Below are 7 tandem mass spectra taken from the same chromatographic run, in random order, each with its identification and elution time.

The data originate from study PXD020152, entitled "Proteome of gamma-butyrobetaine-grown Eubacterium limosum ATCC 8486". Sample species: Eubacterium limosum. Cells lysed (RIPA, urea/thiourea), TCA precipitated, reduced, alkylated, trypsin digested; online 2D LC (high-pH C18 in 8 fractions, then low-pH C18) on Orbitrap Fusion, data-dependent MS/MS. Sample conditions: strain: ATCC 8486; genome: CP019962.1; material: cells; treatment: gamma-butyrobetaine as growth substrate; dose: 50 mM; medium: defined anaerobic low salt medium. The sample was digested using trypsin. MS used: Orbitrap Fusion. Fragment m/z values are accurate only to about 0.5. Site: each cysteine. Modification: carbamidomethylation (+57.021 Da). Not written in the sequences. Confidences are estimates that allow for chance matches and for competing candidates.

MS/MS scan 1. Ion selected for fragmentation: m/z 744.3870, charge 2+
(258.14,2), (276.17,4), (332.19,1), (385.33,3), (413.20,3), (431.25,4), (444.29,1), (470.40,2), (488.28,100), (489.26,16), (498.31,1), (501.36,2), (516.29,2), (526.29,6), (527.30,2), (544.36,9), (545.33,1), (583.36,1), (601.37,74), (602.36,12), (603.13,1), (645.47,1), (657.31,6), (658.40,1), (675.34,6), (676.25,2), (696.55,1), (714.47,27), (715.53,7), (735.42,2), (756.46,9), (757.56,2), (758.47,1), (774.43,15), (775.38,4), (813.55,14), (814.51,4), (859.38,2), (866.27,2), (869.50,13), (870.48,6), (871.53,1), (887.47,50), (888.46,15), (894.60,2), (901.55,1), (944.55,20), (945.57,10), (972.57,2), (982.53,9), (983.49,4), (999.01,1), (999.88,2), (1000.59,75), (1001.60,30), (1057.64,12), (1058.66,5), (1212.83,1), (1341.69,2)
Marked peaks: 258.14 (y2-H2O), 276.17 (y2), 332.19 (b3), 413.20 (b4-H2O), 431.25 (b4), 488.28 (y4), 489.26 (y4 isotope), 516.29 (a5), 526.29 (b5-H2O), 527.30 (b5-H2O isotope), 544.36 (b5), 545.33 (b5 isotope), 601.37 (y5), 602.36 (y5 isotope), 657.31 (b6-H2O), 658.40 (b6-H2O isotope), 675.34 (b6), 676.25 (b6 isotope), 714.47 (y6), 715.53 (y6 isotope), 735.42 (precursor-H2O 2+), 756.46 (b7-H2O), 757.56 (b7-H2O isotope), 774.43 (b7), 775.38 (b7 isotope), 813.55 (y7), 814.51 (y7 isotope), 869.50 (b8-H2O), 887.47 (b8), 888.46 (b8 isotope), 944.55 (y8), 945.57 (y8 isotope), 982.53 (b9-H2O), 983.49 (b9-H2O isotope), 1000.59 (b9), 1001.60 (b9 isotope), 1057.64 (y9), 1058.66 (y9 isotope), 1341.69 (b12)
Peptide candidates:
1. ESDVIMVLLPDEK - firm
Recorded at 34.0 min

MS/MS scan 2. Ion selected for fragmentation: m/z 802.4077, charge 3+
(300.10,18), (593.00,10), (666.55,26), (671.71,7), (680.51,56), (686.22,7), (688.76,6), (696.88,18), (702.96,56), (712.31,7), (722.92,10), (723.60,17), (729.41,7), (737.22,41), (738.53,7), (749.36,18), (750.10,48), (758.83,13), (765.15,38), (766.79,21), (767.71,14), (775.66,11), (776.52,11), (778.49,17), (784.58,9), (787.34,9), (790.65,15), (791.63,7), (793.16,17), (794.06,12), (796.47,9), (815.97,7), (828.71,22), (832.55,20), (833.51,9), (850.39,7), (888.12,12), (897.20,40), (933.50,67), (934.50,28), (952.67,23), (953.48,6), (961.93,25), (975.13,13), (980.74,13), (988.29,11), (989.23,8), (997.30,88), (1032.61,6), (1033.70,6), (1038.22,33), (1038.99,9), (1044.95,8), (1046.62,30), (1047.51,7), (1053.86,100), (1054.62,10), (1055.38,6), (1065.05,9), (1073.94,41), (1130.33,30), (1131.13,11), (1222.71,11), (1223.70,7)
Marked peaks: 300.10 (b2), 680.51 (b11 2+), 702.96 (y19 3+), 737.22 (b12 2+), 765.15 (y20 3+), 775.66 (y7), 787.34 (b13 2+), 796.47 (precursor-H2O 3+), 815.97 (b14 2+), 828.71 (y15 2+), 832.55 (y8), 833.51 (y8 isotope), 850.39 (b15-H2O 2+), 888.12 (y16-H2O 2+), 897.20 (y16 2+), 933.50 (y9), 934.50 (y9 isotope), 952.67 (y17-H2O 2+), 961.93 (y17 2+), 980.74 (b17 2+), 997.30 (y18 2+), 1038.22 (b18 2+), 1046.62 (y10), 1047.51 (y10 isotope), 1053.86 (y19 2+), 1073.94 (b19 2+), 1130.33 (b20 2+), 1222.71 (b10), 1223.70 (b10 isotope)
Peptide candidates:
1. LWLAEHTNQEHITGSLEDAIK - firm
Recorded at 30.1 min

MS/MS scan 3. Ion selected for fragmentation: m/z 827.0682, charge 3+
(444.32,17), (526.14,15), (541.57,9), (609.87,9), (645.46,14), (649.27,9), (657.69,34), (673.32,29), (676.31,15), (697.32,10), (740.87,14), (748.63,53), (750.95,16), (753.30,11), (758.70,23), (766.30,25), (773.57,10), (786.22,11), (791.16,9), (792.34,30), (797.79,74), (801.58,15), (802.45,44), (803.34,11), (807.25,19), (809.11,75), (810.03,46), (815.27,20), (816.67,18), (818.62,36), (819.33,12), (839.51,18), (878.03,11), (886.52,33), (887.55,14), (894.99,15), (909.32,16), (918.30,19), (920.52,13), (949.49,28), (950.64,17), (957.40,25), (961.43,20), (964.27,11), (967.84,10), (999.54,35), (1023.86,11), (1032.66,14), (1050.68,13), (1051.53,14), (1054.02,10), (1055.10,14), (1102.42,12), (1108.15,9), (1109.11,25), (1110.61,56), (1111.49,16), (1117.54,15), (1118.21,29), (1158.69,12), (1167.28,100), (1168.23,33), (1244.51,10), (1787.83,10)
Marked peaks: 444.32 (y4), 609.87 (y11-H2O 2+), 645.46 (b6), 673.32 (y6), 676.31 (y12 2+), 740.87 (y13 2+), 797.79 (y14 2+), 802.45 (y7), 803.34 (y7 isotope), 839.51 (b15 2+), 886.52 (b8), 887.55 (b8 isotope), 894.99 (b16-H2O 2+), 918.30 (y16 2+), 949.49 (y8), 950.64 (y8 isotope), 961.43 (b17 2+), 999.54 (b9), 1050.68 (y9), 1054.02 (b19 2+), 1108.15 (y20-H2O 2+), 1110.61 (b20 2+ or b10-H2O), 1117.54 (y20 2+), 1167.28 (b21 2+)
Peptide candidates:
1. DMGIDIQIIEDGETFEDNALIK - firm
Recorded at 39.7 min

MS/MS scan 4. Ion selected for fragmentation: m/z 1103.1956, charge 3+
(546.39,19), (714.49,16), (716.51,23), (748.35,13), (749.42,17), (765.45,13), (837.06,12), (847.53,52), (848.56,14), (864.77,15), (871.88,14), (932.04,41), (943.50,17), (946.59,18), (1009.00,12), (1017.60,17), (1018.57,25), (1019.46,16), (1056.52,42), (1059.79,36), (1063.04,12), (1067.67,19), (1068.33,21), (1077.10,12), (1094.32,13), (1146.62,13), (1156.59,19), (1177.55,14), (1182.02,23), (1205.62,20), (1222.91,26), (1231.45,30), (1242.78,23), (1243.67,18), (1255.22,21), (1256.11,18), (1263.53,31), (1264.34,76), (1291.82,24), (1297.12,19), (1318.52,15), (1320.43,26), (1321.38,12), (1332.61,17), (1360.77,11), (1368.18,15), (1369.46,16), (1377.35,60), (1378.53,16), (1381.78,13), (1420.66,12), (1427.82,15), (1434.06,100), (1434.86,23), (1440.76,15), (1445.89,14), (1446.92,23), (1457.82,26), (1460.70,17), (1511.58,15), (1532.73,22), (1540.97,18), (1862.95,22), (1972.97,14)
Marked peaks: 546.39 (y4), 716.51 (y6), 765.45 (b7-NH3), 847.53 (y7), 848.56 (y7 isotope), 932.04 (y16 2+), 946.59 (y8), 1009.00 (b19 2+), 1017.60 (y9), 1059.79 (y29 3+), 1177.55 (y10), 1182.02 (b22 2+), 1231.45 (b23 2+), 1263.53 (y23 2+), 1291.82 (y11), 1320.43 (y24 2+), 1332.61 (b25 2+), 1377.35 (y25 2+), 1381.78 (b26 2+), 1420.66 (y12), 1427.82 (b14-H2O), 1434.06 (y26 2+), 1445.89 (b14), 1532.73 (y13-NH3), 1862.95 (y16)
Peptide candidates:
1. MPNVINIPHLGASTPESEENCAVMAVEELR - firm
Recorded at 36.2 min

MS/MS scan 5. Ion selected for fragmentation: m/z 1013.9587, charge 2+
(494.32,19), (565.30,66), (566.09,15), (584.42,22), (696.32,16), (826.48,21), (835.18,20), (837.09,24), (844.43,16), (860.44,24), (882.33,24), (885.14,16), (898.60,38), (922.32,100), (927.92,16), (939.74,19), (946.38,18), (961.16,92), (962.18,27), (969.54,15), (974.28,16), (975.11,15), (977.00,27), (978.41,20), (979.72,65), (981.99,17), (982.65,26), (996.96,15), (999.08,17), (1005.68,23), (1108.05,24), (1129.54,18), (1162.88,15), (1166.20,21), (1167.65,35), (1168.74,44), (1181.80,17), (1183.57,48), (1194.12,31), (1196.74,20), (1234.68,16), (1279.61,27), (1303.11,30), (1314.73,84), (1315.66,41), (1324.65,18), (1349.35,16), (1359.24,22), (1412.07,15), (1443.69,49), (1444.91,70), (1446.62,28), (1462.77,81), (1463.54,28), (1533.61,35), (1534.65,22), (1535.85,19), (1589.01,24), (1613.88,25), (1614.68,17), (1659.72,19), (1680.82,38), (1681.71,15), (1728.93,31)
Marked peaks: 494.32 (y4), 565.30 (y5), 584.42 (b6), 696.32 (b7-NH3), 826.48 (b8-H2O), 844.43 (b8), 922.32 (y17 2+), 979.72 (y9), 1183.57 (y11), 1314.73 (y12), 1315.66 (y12 isotope), 1443.69 (y13), 1462.77 (b14), 1533.61 (b15), 1534.65 (b15 isotope), 1613.88 (y15), 1680.82 (b16), 1681.71 (b16 isotope), 1728.93 (y16)
Peptide candidates:
1. AINDGLEMGM(ox)DDAIAFEAK - firm
Recorded at 33.6 min

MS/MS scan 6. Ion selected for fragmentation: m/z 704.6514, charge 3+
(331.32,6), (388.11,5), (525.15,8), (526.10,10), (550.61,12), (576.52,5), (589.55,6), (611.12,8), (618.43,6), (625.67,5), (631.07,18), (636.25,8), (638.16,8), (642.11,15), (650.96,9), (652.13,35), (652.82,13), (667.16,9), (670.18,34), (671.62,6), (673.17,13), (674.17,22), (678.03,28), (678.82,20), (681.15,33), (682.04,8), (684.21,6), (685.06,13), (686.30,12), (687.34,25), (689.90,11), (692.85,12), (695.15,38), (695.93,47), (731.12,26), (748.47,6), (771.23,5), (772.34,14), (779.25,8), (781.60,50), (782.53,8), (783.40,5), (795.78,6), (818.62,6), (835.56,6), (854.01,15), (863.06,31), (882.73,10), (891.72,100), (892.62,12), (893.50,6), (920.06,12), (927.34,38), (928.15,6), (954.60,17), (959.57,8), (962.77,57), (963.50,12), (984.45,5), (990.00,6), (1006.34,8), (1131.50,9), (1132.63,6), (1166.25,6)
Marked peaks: 331.32 (b4), 388.11 (b5), 618.43 (y17 3+), 631.07 (y11 2+), 642.11 (y18 3+), 652.13 (b7), 674.17 (y12 2+), 731.12 (y13 2+), 772.34 (y14-H2O 2+), 781.60 (y14 2+), 854.01 (y15-H2O 2+), 863.06 (y15 2+), 891.72 (y16 2+), 927.34 (y17 2+), 962.77 (y18 2+), 963.50 (y8), 1131.50 (b12-H2O), 1132.63 (b12-H2O isotope)
Peptide candidates:
1. GMAAGYTISLPSDDSQHM(ox)SK - firm
Recorded at 27.1 min

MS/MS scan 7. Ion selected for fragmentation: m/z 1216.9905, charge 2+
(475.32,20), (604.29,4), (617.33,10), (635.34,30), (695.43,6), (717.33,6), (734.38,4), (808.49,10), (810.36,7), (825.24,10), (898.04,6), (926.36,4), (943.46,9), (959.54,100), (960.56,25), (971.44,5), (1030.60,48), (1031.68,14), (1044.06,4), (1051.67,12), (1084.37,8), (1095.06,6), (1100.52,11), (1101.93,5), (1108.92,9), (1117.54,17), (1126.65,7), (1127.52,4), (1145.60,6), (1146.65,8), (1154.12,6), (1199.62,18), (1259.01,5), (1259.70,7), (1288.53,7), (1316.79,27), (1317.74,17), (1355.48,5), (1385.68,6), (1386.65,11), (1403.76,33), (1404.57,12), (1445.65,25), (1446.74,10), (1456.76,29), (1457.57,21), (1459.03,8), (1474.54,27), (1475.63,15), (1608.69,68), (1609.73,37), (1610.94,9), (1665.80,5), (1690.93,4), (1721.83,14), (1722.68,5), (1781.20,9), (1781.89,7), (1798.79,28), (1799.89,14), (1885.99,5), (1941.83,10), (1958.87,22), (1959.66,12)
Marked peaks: 475.32 (y4), 617.33 (y5-H2O), 635.34 (y5), 695.43 (b6-NH3), 717.33 (y6-NH3), 734.38 (y6), 808.49 (b7-NH3), 825.24 (b7), 959.54 (y8), 960.56 (y8 isotope), 971.44 (b8-NH3), 1030.60 (y9), 1031.68 (y9 isotope), 1051.67 (y18 2+), 1100.52 (b9-NH3), 1117.54 (b9), 1145.60 (y10), 1259.70 (y11), 1288.53 (b11), 1316.79 (y12), 1317.74 (y12 isotope), 1385.68 (b12-H2O), 1403.76 (b12), 1404.57 (b12 isotope), 1445.65 (y13), 1446.74 (y13 isotope), 1474.54 (b13), 1475.63 (b13 isotope), 1608.69 (y14), 1609.73 (y14 isotope), 1721.83 (y15), 1722.68 (y15 isotope), 1781.89 (b16-NH3), 1798.79 (b16), 1799.89 (b16 isotope), 1941.83 (y17 or b17-NH3), 1958.87 (b17)
Peptide candidates:
1. CGNCGYIYEGNDAPQVCPACK - firm
Recorded at 26.4 min